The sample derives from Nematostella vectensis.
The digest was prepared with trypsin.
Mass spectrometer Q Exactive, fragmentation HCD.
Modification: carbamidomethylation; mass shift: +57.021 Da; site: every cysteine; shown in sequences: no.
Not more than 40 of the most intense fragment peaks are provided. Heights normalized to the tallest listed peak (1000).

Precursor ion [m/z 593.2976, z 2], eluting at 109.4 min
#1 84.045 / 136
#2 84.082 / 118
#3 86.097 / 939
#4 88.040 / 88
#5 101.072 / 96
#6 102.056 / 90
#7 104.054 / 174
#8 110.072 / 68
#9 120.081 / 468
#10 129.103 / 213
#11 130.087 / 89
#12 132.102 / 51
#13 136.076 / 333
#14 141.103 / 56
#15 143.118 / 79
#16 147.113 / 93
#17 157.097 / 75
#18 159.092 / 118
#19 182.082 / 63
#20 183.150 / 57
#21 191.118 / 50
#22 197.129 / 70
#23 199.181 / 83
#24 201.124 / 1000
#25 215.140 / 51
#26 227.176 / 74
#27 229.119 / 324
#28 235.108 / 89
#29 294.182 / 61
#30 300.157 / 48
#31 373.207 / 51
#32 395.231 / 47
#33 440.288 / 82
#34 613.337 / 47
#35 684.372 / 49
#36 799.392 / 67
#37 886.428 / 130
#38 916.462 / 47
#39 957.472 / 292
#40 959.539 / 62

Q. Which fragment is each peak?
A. 84.08 = imm(K-17) | 86.10 = imm(L/I) | 88.04 = a1 | 120.08 = imm(F) | 129.10 = y1-18 | 130.09 = y1-17 | 147.11 = y1 | 201.12 = a2 | 229.12 = b2 | 294.18 = y2 | 300.16 = b3 | 395.23 = y3 | 613.34 = y5 | 684.37 = y6 | 799.39 = y7 | 886.43 = y8 | 957.47 = y9

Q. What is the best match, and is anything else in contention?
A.
- DIASDAFATFK	0.99

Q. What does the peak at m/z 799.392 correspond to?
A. What appears at m/z 799.392 is y7, namely the last 7 residues (DAFATFK), charge 1+.

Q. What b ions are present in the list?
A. b2 and b3.

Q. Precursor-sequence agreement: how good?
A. Calculated m/z: 593.2930; error: +7.8 ppm.

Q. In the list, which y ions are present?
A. y1, y2, y3, y5, y6, y7, y8 and y9.